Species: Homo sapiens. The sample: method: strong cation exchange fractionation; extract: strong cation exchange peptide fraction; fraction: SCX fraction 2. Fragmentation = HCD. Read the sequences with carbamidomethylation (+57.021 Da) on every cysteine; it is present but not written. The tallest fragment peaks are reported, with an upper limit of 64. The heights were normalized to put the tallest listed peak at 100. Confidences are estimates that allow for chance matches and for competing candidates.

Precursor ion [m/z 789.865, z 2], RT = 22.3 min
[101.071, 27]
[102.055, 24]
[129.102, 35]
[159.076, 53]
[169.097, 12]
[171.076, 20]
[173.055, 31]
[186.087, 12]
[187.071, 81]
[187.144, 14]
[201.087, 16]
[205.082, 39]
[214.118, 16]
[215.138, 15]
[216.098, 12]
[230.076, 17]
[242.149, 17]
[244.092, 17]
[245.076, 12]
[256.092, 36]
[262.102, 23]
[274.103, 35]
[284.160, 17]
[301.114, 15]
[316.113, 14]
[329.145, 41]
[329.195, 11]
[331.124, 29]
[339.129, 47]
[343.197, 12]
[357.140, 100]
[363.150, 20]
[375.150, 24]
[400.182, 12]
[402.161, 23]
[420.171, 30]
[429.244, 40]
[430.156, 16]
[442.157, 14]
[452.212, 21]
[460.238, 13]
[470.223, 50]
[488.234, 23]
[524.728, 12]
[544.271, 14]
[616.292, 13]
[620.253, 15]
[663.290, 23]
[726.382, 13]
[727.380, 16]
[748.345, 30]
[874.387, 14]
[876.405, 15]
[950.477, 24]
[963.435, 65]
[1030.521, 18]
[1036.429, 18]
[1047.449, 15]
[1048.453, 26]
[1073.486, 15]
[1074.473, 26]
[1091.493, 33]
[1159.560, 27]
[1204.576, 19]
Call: DASTLQSQKAEGTGDA
Probability: 99%
Modifications: none
Molecular formula: C62H103N19O29
Calculated monoisotopic mass: 1577.7169 Da
Matched intensity: 66%
Bond coverage: 13 of 15
Organism: Homo sapiens
Residues whose order the peaks leave open: D1-A2, D15-A16
Explained peaks:
[101.071, 27] Imm-Q
[102.055, 24] Imm-E
[129.102, 35] ?
[159.076, 53] a2
[169.097, 12] ?
[171.076, 20] ?
[173.055, 31] int. GD
[186.087, 12] ?
[187.071, 81] b2
[187.144, 14] int. TL-CO
[201.087, 16] int. AE
[205.082, 39] y2
[214.118, 16] ?
[215.138, 15] int. TL
[216.098, 12] int. QS
[230.076, 17] ?
[242.149, 17] int. LQ
[244.092, 17] y3-H2O
[245.076, 12] ?
[256.092, 36] b3-H2O
[262.102, 23] y3
[274.103, 35] b3
[284.160, 17] ?
[301.114, 15] ?
[316.113, 14] ?
[329.145, 41] ?
[329.195, 11] ?
[331.124, 29] int. GTGD
[339.129, 47] ?
[343.197, 12] int. TLQ
[357.140, 100] b4-H2O
[363.150, 20] y4
[375.150, 24] b4
[400.182, 12] ?
[402.161, 23] y5-H2O
[420.171, 30] y5
[429.244, 40] ?
[430.156, 16] ?
[442.157, 14] ?
[452.212, 21] ?
[460.238, 13] a5
[470.223, 50] b5-H2O
[488.234, 23] b5
[524.728, 12] ?
[544.271, 14] ?
[616.292, 13] b6
[620.253, 15] y7
[663.290, 23] ?
[726.382, 13] ?
[727.380, 16] ?
[748.345, 30] y8
[874.387, 14] ?
[876.405, 15] y9
[950.477, 24] ?
[963.435, 65] y10
[1030.521, 18] b10
[1036.429, 18] ?
[1047.449, 15] ?
[1048.453, 26] ?
[1073.486, 15] y11-H2O
[1074.473, 26] y11-NH3
[1091.493, 33] y11
[1159.560, 27] b11
[1204.576, 19] y12